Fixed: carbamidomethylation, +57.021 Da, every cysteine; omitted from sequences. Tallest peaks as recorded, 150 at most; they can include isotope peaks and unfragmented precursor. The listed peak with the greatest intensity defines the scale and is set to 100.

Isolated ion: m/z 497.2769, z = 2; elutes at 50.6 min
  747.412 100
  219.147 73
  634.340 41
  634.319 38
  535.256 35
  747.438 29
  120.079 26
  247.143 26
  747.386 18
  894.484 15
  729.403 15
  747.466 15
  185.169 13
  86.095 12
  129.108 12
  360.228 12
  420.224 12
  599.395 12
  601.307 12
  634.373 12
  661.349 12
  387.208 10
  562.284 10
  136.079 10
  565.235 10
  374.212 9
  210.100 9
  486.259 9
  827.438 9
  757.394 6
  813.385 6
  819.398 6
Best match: VFLVDCLK - very strong, 99%
Chemical formula: C46H76N10O12S
Monoisotopic mass: 992.5365 Da
Error: +2.8 ppm
Explained intensity: 59%
Bond coverage: 5 of 7
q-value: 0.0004
Peaks accounted for: {"86.10": "immonium L/I", "120.08": "immonium F", "219.15": "a2", "247.14": "b2", "360.23": "b3", "374.21": "y6++", "420.22": "y3", "535.26": "y4", "634.32": "y5", "729.40": "y6-H2O", "747.41": "y6", "894.48": "y7"}

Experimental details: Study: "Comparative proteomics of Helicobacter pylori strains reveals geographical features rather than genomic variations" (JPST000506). Sample conditions: organism: Helicobacter pylori. Cleavage enzyme: trypsin.